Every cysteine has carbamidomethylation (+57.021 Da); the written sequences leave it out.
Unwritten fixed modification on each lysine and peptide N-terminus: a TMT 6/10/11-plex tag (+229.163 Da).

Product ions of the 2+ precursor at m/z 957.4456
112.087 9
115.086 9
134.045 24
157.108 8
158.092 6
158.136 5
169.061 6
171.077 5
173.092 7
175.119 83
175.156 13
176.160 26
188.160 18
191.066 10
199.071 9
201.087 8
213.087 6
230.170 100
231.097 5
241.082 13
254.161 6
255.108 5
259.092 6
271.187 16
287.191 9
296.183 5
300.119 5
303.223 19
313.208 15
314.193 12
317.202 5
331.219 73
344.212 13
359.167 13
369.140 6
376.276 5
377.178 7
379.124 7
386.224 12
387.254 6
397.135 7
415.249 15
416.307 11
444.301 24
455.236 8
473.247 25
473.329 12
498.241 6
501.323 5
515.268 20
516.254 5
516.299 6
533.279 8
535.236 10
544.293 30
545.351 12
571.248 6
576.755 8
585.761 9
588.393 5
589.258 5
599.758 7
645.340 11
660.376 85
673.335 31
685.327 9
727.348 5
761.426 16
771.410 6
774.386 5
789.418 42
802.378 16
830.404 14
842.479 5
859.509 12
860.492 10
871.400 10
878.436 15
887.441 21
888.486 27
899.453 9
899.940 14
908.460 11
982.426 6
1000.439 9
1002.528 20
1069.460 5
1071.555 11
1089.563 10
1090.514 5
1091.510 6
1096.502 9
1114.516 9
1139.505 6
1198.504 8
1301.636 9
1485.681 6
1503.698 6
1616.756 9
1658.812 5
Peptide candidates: {"TLTDEVNSPDS[+79.9663]DRR": "very likely, 95%", "TLTDEVNS[+79.9663]PDSDRR": "long shot, 5%"}
PTMs: phosphorylation on S11
Chemical formula: C71[13C]4H126N22[15N]O33P
Precursor error: +1.9 ppm
Intensity explained: 48%
Source protein: SWI/SNF complex subunit SMARCC2 (SMARCC2, Q8TAQ2)
Measured neutral mass: 1912.877 Da
Order not shown by the fragments: P9-D10, S11-R13
Assignments for the first candidate:
112.087,imm. R-NH3
157.108,y1-H2O
158.092,y1-NH3
175.119,y1
230.170,cleaved tag
300.119,internal-SPD
303.223,a1
313.208,y2-H2O
314.193,y2-NH3
331.219,b1
416.307,a2
444.301,b2
515.268,y4-H3PO4
545.351,b3
660.376,b4
727.348,y6-H3PO4
761.426,a5
771.410,b5-H2O
789.418,b5
860.492,a6
888.486,b6
908.460,parent-H3PO4^2
1002.528,b7
1071.555,b8-H2O
1089.563,b8
1301.636,b10
1485.681,b12-H3PO4

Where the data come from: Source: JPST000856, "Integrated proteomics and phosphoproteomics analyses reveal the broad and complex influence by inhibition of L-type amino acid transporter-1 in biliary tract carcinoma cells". Source organism: Homo sapiens. Sample details: strain: KKU-100; material: biliary tract cancer cells; extract: IMAC phosphopeptide enrichment. The proteins were cleaved with trypsin. Mass spectrometer: Q Exactive.